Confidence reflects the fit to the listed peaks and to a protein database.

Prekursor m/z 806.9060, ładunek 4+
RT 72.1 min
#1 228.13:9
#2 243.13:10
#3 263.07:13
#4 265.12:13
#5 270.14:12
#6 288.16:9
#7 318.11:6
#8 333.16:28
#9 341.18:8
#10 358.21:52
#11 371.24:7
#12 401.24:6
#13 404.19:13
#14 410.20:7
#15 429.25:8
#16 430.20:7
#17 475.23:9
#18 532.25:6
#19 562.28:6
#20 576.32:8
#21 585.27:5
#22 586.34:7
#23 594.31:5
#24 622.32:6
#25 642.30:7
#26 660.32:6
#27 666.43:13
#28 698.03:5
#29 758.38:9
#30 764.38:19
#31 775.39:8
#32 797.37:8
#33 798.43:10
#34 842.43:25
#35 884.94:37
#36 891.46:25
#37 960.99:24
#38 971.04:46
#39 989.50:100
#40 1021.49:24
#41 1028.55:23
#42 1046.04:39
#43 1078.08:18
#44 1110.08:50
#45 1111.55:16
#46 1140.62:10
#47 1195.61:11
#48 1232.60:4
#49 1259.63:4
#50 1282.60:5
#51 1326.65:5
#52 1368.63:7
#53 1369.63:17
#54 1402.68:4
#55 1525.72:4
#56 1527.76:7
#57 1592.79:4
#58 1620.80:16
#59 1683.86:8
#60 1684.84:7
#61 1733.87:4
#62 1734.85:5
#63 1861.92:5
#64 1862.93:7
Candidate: FGQAATMEGIGAIGGT(-h2o)PPAFNRPAPGAEFAPNK 40%
Fragment assignments: internal GIG = 228.13 | internal MEG = 318.11 | b3 = 333.16 | y3-NH3 = 341.18 | y3 = 358.21 | b4 = 404.19 | y4 = 429.25 | b5 = 475.23 | y5 = 576.32 | y17(3+) = 594.31 | y14(2+) = 758.38 | y16(2+) = 842.43 | y19(2+) = 960.99 | y20(2+) = 989.50 | y21(2+) = 1046.04 | y23(2+) = 1110.08 | y26(2+) = 1259.63 | y29-NH3(2+) = 1402.68 | b18-H2O = 1620.80 | y16 = 1683.86

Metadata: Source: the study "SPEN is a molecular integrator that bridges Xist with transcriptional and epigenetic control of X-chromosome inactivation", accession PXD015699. Species: Mus musculus. Conditions of this sample: material: nuclear extract; extract: GFP-trap immunoprecipitate. Protein digestion was performed with trypsin. Setup: Q Exactive HF-X, HCD.